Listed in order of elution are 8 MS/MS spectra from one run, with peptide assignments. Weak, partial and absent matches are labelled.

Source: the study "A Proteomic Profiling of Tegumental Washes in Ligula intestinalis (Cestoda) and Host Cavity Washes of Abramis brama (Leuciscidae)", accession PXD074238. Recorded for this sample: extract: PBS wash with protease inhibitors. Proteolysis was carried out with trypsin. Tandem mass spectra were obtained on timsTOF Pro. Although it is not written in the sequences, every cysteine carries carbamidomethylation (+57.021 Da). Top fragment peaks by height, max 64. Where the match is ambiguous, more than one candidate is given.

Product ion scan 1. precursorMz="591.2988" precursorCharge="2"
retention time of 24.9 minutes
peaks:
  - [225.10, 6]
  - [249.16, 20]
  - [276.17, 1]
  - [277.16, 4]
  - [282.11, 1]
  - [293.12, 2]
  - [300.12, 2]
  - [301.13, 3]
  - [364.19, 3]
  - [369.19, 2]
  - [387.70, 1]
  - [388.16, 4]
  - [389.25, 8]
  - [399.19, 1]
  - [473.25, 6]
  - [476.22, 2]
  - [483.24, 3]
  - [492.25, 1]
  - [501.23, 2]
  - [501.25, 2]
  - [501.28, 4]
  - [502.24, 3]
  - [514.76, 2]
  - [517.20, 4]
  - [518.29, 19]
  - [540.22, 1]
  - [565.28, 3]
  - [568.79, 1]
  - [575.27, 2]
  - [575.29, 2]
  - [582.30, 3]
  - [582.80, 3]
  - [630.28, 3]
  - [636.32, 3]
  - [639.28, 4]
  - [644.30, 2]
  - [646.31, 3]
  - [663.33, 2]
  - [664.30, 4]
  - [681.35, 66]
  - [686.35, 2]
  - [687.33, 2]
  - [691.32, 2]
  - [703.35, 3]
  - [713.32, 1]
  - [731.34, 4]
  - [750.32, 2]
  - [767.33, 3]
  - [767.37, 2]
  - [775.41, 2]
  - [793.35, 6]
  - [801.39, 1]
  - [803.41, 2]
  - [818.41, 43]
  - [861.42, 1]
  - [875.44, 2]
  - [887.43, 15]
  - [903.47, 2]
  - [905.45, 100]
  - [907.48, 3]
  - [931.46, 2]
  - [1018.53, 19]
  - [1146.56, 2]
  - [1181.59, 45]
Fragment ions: y3 +VTR(me) 389.25, y4 +E 518.29, y5 +Y 681.35, y6 +H 818.41, y7 +S 905.45, y8 +I 1018.53, b2 +YI 277.16, b3 +S 364.19, b4 +H 501.25, b5 +Y 664.30, b6 +E 793.35, y4-NH3 501.28, y6-NH3 801.39, y7-H2O 887.43, b4-H2O 483.24, a2 249.16, a4 473.25, p-H2O^2+ 582.30, p-NH3^2+ 582.80, p 1181.59, internal YE 293.12, internal HY 301.13, internal SHY 388.16, internal SHYE 517.20
Candidates:
1) YISHYEVTR(me) - 0.75

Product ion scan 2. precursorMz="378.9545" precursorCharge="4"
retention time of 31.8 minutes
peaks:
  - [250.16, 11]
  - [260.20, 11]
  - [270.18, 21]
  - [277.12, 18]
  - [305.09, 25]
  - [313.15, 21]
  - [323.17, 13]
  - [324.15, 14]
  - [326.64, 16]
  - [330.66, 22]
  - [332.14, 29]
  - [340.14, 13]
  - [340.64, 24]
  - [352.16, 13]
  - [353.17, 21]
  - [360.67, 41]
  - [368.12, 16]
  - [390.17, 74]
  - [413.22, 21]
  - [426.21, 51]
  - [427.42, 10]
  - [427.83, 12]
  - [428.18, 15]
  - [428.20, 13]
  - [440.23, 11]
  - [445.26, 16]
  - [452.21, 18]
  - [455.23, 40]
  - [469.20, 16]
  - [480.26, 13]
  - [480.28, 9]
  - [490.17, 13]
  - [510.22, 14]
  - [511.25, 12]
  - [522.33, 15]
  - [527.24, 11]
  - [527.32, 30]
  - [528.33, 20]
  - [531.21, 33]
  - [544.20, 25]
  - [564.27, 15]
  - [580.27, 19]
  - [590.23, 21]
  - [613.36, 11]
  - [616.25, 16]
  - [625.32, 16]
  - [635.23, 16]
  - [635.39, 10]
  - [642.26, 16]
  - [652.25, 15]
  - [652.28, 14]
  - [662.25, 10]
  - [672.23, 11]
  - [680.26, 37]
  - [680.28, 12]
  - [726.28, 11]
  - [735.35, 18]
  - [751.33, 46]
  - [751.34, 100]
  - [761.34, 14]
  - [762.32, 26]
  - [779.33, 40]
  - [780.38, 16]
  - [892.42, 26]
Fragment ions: no ion series assigned
Candidates: unknown

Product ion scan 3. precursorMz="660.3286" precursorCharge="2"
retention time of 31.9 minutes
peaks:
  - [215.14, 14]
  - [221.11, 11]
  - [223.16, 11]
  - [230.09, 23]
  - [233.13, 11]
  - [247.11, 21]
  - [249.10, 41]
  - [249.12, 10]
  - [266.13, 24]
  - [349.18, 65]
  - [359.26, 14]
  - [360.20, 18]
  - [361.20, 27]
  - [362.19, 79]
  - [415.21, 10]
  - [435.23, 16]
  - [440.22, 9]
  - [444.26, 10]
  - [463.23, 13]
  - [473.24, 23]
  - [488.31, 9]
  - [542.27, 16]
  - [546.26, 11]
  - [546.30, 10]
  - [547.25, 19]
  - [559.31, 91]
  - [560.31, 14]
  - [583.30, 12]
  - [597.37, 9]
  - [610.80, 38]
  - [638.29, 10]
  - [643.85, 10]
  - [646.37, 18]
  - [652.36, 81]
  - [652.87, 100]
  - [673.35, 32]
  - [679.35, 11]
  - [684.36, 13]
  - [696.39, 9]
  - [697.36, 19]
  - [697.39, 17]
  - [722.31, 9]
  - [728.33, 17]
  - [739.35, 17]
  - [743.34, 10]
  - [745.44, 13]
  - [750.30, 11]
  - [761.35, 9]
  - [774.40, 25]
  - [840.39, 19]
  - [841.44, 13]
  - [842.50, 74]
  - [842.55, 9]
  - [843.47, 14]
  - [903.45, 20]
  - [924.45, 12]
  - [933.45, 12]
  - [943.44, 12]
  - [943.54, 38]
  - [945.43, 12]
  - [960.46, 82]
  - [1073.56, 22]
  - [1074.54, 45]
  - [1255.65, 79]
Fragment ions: y3 +DSK 349.18, y5 +PI 559.31, y6 +N 673.35, y7 +T 774.40, y8 +E 903.45, y9 +G 960.46, y10 +L 1073.56, y11^2+ +M(ox) 610.80, b2 +VM(ox) 247.11, b3 +L 360.20, b5 +GE 546.26, b7 +TN 761.35, y9-NH3 943.44, b7-H2O 743.34, b8-H2O 840.39, internal NPID 440.22
Candidates:
1) VM(ox)LGETNPIDSK - 0.99
Mods: oxidation on M2

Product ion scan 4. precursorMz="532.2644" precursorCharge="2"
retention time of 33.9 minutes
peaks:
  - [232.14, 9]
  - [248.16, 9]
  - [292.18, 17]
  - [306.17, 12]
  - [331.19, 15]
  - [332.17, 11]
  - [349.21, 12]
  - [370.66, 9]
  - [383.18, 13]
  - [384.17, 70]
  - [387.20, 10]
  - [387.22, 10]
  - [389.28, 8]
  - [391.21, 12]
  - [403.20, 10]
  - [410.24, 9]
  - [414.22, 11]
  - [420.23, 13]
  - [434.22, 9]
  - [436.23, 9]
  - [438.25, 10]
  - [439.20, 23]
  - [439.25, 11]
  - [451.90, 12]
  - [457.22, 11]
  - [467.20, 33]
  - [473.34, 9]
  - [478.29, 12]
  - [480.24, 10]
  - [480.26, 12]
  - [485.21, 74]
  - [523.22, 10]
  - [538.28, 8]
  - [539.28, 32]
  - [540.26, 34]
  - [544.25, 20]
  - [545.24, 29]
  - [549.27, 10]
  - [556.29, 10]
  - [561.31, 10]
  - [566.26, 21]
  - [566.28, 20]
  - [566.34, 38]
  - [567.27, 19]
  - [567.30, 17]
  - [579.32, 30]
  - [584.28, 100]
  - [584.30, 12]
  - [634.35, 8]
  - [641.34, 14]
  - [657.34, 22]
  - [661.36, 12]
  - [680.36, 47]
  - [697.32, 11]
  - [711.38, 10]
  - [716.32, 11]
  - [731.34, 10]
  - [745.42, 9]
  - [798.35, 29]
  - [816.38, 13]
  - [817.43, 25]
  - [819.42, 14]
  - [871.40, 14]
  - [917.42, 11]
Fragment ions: y2 +TK 248.16, y3 +T 349.21, y4 +M 480.24, y5 +V 579.32, y6 +T 680.36, y7 +H 817.43, b3 +(fo)-FAH 384.17, b4 +T 485.21, b5 +V 584.28, b7 +MT 816.38, b8 +T 917.42, y3-H2O 331.19, y5-H2O 561.31, y6-NH3^2+ 332.17, y8-NH3^2+ 436.23, b4-H2O 467.20, b5-H2O 566.28, b6-H2O 697.32, b7-H2O 798.35, a5 556.29
Candidates:
1) (fo)-FAHTVMTTK - 0.90
Mods: formylation on the N-terminus

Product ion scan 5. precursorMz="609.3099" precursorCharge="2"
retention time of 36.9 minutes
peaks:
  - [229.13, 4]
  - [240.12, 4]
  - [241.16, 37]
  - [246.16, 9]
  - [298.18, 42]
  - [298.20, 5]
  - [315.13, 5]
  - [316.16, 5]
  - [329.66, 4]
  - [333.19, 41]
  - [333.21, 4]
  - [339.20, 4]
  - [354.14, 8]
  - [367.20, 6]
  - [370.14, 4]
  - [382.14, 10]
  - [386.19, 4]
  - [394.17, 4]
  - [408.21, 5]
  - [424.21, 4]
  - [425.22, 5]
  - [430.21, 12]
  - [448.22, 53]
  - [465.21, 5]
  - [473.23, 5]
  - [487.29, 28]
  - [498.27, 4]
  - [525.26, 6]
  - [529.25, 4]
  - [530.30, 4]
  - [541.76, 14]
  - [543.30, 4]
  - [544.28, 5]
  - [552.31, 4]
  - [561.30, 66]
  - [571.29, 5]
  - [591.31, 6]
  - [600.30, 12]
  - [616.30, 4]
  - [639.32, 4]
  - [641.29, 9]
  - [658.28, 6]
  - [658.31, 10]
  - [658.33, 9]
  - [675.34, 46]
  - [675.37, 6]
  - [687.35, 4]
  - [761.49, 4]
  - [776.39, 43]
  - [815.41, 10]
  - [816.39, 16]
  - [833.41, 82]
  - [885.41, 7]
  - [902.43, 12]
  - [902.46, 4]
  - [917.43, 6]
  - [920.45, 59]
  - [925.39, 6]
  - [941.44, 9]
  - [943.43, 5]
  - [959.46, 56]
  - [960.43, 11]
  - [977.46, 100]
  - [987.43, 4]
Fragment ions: y2 +AR 246.16, y3 +S 333.19, y4 +D 448.22, y5 +L 561.30, y6 +N 675.34, y7 +T 776.39, y8 +G 833.41, y9 +S 920.45, y10 +G 977.46, b2 +(fo)-VI 241.16, b3 +G 298.18, b9 885.41, y2-NH3 229.13, y3-NH3 316.16, y4-H2O 430.21, y5-H2O 543.30, y5-NH3 544.28, y6-NH3 658.31, y6-NH3^2+ 329.66, y8-H2O 815.41, y8-NH3 816.39, y8-H2O^2+ 408.21, y9-H2O 902.43, y10-H2O 959.46, y10-NH3 960.43, b4-H2O 367.20, b5-H2O 424.21, b6-H2O 525.26, p-H2O^2+ 600.30
Candidates:
1) (fo)-VIGSGTNLDSAR - 0.90
Mods: formylation on the N-terminus

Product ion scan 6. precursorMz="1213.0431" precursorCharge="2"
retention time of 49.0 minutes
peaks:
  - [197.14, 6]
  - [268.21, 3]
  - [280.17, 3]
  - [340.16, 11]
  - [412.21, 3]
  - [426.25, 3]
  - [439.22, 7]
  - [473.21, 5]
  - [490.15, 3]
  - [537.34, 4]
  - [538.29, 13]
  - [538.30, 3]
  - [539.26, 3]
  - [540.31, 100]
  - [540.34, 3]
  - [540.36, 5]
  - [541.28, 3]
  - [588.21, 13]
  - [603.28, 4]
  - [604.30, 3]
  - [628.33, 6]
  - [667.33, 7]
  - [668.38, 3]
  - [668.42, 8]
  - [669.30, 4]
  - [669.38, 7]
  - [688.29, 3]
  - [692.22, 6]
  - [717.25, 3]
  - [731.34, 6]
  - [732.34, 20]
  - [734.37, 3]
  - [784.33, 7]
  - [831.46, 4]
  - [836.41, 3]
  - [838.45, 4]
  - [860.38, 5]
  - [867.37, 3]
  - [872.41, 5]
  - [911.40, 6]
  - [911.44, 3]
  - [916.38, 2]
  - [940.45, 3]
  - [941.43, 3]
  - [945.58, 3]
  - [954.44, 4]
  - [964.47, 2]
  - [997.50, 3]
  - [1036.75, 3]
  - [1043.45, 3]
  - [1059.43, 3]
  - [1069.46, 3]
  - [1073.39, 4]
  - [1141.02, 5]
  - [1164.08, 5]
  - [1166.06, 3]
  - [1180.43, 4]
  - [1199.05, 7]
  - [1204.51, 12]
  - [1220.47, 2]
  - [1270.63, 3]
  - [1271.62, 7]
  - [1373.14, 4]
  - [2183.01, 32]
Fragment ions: y5 540.31, y6 +Q 668.38, y11 1270.63, y19 2183.01, b3 +(fo)-DVP 340.16, b4 +V 439.22, b5 +V 538.29, b6 +E 667.33, b8 +DE 911.40, internal PDLNY 603.28, internal PDLNYQ 731.34
Candidates:
1) (fo)-DVPVVEDEDEPDLNYQPPAQK - 0.40

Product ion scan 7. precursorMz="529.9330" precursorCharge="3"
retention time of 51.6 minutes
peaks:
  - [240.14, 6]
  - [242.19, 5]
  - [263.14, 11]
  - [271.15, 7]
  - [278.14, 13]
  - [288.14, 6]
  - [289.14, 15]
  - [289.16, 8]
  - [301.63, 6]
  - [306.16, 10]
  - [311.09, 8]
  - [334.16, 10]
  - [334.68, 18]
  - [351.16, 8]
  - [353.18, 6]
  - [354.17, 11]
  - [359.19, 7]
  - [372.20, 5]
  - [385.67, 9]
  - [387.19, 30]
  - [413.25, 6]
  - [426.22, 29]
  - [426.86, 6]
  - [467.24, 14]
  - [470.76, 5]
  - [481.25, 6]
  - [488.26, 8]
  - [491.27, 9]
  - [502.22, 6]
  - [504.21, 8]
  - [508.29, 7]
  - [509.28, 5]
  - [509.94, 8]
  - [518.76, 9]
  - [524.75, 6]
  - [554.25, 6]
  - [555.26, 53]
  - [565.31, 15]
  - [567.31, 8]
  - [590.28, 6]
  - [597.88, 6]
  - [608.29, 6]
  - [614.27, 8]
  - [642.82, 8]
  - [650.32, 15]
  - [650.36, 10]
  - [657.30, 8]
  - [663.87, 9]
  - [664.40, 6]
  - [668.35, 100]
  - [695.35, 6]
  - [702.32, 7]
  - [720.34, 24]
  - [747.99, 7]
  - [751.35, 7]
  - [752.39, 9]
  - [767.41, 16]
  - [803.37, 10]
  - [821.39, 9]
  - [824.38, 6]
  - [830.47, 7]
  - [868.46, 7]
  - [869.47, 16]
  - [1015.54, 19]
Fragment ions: y2 +NR 289.16, y3 +H 426.22, y4 +E 555.26, y4^2+ 278.14, y5 +L 668.35, y5^2+ 334.68, y6 +V 767.41, y7 +T 868.46, y8 +F 1015.54, b3 +(fo)-TKE 387.19, b5 +WF 720.34, b6 +T 821.39, b10^2+ 650.32, b2-H2O 240.14, b5-H2O 702.32, b6-H2O 803.37, a3 359.19, internal WF-CO 306.16, internal WF 334.16
Candidates:
1) (fo)-TKEWFTVLEHNR - 0.85
Mods: formylation on the N-terminus

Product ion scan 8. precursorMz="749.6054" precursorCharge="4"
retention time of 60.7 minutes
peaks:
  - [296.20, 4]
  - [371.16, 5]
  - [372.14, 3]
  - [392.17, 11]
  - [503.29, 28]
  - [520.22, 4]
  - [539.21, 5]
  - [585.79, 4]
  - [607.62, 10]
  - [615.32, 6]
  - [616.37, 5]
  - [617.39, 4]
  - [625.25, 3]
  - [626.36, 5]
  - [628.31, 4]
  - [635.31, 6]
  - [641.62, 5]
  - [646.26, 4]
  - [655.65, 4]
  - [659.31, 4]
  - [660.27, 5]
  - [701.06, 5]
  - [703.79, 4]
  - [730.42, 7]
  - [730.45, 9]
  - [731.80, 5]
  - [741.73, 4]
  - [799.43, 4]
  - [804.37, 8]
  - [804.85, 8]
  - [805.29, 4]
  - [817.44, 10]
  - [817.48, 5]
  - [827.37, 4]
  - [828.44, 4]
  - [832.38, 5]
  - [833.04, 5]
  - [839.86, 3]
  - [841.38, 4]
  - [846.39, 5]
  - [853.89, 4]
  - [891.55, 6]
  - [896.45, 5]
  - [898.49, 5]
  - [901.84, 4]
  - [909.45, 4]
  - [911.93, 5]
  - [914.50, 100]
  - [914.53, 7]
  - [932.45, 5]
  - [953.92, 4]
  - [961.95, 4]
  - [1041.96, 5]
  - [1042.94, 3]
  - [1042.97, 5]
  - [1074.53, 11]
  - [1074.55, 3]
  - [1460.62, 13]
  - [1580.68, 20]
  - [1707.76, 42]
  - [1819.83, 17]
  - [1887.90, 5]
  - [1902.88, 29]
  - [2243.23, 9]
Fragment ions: y5 503.29, y6 +L 616.37, y7 +N 730.42, y8 +S 817.44, y9 +P 914.50, y10 +C 1074.53, b12 1460.62, b14^2+ +FV 853.89, b15 +L 1819.83, y8-H2O 799.43, b3-H2O 371.16, b3-NH3 372.14, b16-H2O 1902.88
Candidates:
1) HNHGFMWNEHLGFVLTCPSNLGTGLR as its M+1 isotope - 0.70
2) HNHGFMWN(deam)EHLGFVLTCPSNLGTGLR - 0.10
3) HN(deam)HGFMWNEHLGFVLTCPSNLGTGLR - 0.05